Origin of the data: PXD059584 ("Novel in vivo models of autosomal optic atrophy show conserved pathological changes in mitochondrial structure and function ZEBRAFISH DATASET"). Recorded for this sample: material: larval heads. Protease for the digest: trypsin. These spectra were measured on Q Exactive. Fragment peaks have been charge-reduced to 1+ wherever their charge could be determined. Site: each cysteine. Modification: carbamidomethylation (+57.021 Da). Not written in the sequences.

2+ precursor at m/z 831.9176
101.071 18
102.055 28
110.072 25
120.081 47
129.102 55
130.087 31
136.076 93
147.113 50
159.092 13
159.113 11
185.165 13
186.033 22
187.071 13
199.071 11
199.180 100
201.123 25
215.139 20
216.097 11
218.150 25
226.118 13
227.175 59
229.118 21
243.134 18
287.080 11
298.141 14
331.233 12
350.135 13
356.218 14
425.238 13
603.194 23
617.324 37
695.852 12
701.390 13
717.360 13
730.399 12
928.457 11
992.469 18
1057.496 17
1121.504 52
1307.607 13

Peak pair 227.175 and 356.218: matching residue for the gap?
The gap is 129.043, which matches glutamate (E), residue mass 129.043.

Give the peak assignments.
147.113 is y1, 218.150 is y2, 331.233 is y3, 617.324 is y6, 730.399 is y7, 992.469 is y9, 1121.504 is y10, 1307.607 is y12, 227.175 is b2, 356.218 is b3, 129.102 is y1-H2O, 130.087 is y1-NH3, 201.123 is y2-NH3, 425.238 is b4-H2O, 199.180 is a2, 215.139 is internal LE-CO, 229.118 is internal VE, 243.134 is internal LE, 102.055 is Imm-E

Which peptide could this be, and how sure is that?
#1 LLESVEDM[Oxidation]LGNDIAK 99%